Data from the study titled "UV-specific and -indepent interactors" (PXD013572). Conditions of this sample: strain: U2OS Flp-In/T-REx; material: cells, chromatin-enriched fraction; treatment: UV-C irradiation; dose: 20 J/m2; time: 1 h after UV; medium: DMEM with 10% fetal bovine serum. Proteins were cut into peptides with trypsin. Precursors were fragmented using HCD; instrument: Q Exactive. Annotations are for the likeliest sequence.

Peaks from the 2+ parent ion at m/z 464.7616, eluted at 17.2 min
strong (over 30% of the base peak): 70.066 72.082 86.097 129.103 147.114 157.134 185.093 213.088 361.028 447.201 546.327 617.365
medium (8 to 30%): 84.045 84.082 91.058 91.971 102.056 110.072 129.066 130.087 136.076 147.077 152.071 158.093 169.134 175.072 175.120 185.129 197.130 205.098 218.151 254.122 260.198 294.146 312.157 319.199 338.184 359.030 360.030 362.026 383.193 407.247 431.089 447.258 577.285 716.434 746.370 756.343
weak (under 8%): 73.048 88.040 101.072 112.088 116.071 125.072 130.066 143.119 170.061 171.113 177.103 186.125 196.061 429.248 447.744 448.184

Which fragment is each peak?
y1+ 147.114, y2+ 218.151, y3+ 319.199, y4+ 447.258, y5+ 546.327, y6+ 617.365, y7+ 716.434, y8++ 407.247, b2+ 213.088, b3+ 312.157, b4+ 383.193, y1-H2O+ 129.103, y1-NH3+ 130.087, y4-H2O+ 429.248, b3-H2O+ 294.146, a1+ 88.040, a2+ 185.093, int VA-CO 143.119, int PV-CO 169.134, int VA 171.113, int PV 197.130, imm. P 70.066, imm. V 72.082, imm. Q-NH3 84.045, imm. K-NH3 84.082, imm. Q 101.072

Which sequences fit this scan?
* DPVAVQTAK (prob. 0.99)

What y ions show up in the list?
y1, y2, y3, y4, y5, y6, y7 and y8.

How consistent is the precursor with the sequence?
The calculated m/z comes out at 464.7585, for an error of +6.6 ppm.

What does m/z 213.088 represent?
What appears at m/z 213.088 is b2+, namely the first 2 residues (DP), charge 1+.